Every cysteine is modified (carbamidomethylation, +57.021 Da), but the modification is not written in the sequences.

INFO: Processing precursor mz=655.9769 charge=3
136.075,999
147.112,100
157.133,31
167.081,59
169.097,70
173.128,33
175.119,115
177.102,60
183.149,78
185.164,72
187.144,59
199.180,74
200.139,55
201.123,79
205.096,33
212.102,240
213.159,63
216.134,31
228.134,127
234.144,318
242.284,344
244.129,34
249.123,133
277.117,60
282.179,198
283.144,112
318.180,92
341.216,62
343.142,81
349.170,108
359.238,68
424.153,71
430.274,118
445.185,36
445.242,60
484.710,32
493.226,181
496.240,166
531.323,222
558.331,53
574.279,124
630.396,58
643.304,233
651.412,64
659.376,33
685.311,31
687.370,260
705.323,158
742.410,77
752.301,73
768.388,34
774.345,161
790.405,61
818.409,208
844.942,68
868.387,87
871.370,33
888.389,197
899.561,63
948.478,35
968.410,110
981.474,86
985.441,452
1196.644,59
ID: LPAIYEMYPNMFFDSK, probability 0.99
PTMs: none
Chemical formula: C93H132N18O25S2
Monoisotopic mass: 1964.9052 Da
Mass error: +1.8 ppm
Explained intensity: 62%
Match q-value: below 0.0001
Organism: Nasonia vitripennis
Identified fragments:
imm. Y 136.075
y8 985.441
y2 234.144
b6 687.370
int PN 212.102
y5 643.304
b7 818.409
b3 282.179
y7 888.389
y8 2+ 493.226
y4 496.240
y6 774.345
int PAIYEM 705.323
y8-NH3 968.410
y3 349.170
y1 147.112
b8 981.474
int PNM 343.142
a2 183.149
int PNMFFD 752.301
int YEM 424.153
int PA 169.097
int PAIY 445.242
b5 558.331
a6 659.376
y7-NH3 871.370
y8-NH3 2+ 484.710
y2-H2O 216.134

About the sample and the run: The analysed material came from Nasonia vitripennis. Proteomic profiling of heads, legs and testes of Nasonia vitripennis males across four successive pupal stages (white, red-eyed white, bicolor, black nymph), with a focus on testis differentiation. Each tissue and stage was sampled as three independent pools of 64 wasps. The protein sample was treated with trypsin for digestion. Note that the instrument was Q Exactive HF.